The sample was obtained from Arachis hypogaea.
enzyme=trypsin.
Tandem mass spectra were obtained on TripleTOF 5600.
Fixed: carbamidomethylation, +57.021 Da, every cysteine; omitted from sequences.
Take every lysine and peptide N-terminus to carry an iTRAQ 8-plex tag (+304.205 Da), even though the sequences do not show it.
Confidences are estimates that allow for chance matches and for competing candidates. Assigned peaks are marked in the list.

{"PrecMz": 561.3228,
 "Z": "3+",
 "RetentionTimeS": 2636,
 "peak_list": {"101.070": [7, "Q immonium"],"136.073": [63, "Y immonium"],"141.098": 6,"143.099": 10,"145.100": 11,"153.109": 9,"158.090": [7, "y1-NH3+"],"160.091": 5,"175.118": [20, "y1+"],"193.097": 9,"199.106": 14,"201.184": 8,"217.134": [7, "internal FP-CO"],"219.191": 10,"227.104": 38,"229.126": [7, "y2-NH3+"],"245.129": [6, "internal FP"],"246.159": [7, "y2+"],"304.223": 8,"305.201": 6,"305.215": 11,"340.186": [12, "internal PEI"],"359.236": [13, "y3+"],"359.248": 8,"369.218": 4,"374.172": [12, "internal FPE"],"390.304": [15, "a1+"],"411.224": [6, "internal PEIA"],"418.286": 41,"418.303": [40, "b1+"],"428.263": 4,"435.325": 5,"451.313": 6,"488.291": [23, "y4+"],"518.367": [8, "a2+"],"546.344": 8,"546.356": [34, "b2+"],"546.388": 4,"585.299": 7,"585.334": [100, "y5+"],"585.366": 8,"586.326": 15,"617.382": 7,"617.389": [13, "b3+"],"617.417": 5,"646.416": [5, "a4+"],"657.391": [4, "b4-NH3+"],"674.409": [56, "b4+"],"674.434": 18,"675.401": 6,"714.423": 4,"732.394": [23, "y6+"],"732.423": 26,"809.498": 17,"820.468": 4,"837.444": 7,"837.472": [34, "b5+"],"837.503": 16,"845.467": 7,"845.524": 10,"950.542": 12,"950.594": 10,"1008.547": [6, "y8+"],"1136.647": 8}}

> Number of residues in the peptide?
12 residues in total.

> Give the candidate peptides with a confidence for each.
1. LQAGYLFPEIAR: firm

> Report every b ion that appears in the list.
b1, b2, b3, b4 and b5.